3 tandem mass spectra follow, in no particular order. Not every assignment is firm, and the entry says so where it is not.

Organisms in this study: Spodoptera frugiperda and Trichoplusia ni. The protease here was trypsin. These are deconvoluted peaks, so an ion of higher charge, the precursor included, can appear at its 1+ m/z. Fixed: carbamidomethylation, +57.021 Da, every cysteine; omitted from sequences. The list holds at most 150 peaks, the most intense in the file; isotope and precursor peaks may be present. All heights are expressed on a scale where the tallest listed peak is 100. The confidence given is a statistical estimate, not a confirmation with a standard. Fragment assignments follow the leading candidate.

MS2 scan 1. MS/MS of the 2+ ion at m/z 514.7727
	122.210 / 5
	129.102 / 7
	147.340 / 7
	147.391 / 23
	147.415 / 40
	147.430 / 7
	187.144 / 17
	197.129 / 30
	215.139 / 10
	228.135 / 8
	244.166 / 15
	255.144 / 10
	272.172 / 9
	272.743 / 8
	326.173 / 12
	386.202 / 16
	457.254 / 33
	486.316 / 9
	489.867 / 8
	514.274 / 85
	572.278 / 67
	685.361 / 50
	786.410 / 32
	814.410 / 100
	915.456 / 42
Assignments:
272.172	y(2)
457.254	y(4)
572.278	y(5)
685.361	y(6)
814.410	y(7)
915.456	y(8)
215.139	b(2)
255.144	y(2)-NH3
197.129	b(2)-H2O
326.173	b(3)-H2O
187.144	a(2)
Ranked matches: {"LTEIN[Deamidated]GQPR": "near certain"}
Molecular formula: C43H73N13O16
Explained intensity: 58%
Observed mass: 1027.531 Da

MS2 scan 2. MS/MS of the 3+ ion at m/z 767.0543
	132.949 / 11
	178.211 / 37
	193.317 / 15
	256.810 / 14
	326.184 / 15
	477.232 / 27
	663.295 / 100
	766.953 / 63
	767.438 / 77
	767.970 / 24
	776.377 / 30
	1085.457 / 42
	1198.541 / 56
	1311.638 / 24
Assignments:
477.232	y(5)
663.295	y(7)
776.377	y(8)
1085.457	b(10)
1198.541	b(11)
Ranked matches: {"VHPGEFSDSEILVLLGEN[Deamidated]GTGK": "likely"}
Observed mass: 2298.141 Da

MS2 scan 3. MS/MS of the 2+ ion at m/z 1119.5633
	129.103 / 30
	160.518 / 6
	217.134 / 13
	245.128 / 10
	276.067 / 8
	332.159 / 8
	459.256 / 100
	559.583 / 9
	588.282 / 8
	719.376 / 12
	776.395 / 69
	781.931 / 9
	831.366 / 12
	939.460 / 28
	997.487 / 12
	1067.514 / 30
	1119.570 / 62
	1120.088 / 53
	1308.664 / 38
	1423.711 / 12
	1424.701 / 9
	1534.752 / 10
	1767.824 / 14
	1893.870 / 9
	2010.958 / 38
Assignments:
459.256	y(4)
719.376	y(6)
776.395	y(7)
939.460	y(8)
1067.514	y(9)
1308.664	y(12)
1423.711	y(13)
2010.958	y(18)
129.103	y(1)-H2O
1119.570	precursor^2
217.134	PF-CO internal
245.128	PF internal
332.159	PFS internal
588.282	PFSQQ internal
Ranked matches: {"VKPFSQQDGAIQYGPYPNTK": "very likely"}
Molecular formula: C102H152N26O31
Explained intensity: 75%
Organism: Trichoplusia ni
Observed mass: 2237.112 Da